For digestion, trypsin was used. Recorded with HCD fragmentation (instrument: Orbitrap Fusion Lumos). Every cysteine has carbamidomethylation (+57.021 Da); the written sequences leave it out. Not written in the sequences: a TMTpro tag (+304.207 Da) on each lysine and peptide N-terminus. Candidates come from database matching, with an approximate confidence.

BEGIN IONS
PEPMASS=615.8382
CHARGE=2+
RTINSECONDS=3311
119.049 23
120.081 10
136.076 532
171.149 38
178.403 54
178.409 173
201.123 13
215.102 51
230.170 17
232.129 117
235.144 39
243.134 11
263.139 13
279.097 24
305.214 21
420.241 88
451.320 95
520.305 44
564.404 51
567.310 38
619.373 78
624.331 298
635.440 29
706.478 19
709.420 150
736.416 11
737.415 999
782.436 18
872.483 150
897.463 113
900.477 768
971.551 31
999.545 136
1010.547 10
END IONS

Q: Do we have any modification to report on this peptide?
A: Modifications to report: none.

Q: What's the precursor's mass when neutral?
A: Subtract 1.00728 from the m/z and multiply the result by 2: 1229.662 Da.

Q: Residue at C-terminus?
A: N (asparagine).

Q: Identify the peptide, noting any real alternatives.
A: DFGLYVVN
Confidence: 0.99

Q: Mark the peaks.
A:
120.081 imm F
136.076 imm Y
215.102 y(2)-NH3
232.129 y(2)
235.144 int. YV-CO
263.139 int. YV
305.214 cleaved tag
420.241 b(1)
567.310 b(2)
624.331 b(3)
709.420 a(4)
737.415 b(4)
872.483 a(5)
900.477 b(5)
971.551 a(6)
999.545 b(6)

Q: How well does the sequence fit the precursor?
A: The mass error is +0.1 ppm, as the calculated m/z is 615.8381.

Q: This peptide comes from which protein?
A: Exosome complex component 10 (EXOSC10, Q01780), residues 378 to 385.

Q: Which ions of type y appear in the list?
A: y2.

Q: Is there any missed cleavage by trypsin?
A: Missed sites: 0.